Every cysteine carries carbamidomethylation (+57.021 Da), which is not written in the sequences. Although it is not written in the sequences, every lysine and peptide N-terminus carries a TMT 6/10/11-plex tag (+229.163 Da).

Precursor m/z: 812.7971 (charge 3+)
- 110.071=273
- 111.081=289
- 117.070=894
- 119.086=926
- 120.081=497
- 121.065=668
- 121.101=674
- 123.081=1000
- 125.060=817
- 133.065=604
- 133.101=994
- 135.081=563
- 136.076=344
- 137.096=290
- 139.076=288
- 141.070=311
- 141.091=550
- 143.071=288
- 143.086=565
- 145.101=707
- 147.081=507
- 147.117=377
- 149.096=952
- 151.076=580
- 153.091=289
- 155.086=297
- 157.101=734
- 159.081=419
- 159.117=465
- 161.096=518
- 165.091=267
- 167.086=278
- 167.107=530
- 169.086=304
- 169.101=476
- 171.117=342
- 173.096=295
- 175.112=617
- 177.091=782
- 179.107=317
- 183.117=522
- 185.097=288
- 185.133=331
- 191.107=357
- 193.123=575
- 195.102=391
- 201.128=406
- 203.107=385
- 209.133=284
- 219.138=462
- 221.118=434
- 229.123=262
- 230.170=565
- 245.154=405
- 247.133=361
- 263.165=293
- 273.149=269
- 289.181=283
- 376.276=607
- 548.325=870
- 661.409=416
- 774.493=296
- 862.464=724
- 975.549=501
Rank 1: FVGGSGQISEQIMVLLGDK
P(correct): 0.90
Molecular formula: C103[13C]8H184N24[15N]2O32S | Theoretical neutral mass: 2435.3500 Da | Precursor error: +8.0 ppm | Matched intensity: 14% | Taxon: Mus musculus | Residues the ladder does not order: F1-Q7, S9-V14, G17-D18
Annotated peaks: {"imm F": 120.081, "whole tag": 230.170, "y1": 376.276, "y3": 548.325, "y4": 661.409, "y5": 774.493, "b7": 862.464, "b8": 975.549}

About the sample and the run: The analysed material came from Mus musculus. Experimental condition: strain: C57BL/6N; material: small intestine; extract: glycopeptide enriched (ZIC-HILIC); sex: 5 male and 5 female mice plus pooled reference in one TMT set. Protein cleavage by trypsin. The instrument was Orbitrap Exploris 240, and the fragmentation method was HCD.